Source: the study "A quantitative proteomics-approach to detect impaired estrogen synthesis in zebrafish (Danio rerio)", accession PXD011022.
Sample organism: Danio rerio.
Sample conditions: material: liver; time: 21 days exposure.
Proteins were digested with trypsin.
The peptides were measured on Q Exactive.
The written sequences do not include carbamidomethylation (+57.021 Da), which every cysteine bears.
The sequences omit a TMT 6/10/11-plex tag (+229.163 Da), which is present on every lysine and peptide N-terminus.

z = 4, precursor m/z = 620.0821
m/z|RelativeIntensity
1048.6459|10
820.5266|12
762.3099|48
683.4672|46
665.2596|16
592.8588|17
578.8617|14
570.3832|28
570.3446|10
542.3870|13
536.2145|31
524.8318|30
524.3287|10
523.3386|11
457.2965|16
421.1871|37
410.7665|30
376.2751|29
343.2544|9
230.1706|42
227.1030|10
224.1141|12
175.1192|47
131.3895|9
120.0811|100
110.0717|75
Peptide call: INLIHLNHIASLFPEDMDR
Conf.: almost certain
Calculated monoisotopic mass: 2476.3100 Da
Cleavages seen: 12 of 18
Organism: Danio rerio
Measured neutral mass: 2476.299 Da
Residues whose order the peaks leave open: L6-N7, I9-F13, M17-D18
Matched peaks:
| m/z | ion |
|---|---|
| 175.1192 | y1 |
| 421.1871 | y3 |
| 536.2145 | y4 |
| 665.2596 | y5 |
| 762.3099 | y6 |
| 343.2544 | b1 |
| 457.2965 | b2 |
| 570.3832 | b3 |
| 683.4672 | b4 |
| 820.5266 | b5 |
| 410.7665 | b5++ |
| 524.3287 | b7++ |
| 592.8588 | b8++ |
| 542.3870 | a3 |
| 227.1030 | int. PE |
| 110.0717 | H immonium |
| 120.0811 | F immonium |
| 230.1706 | whole tag |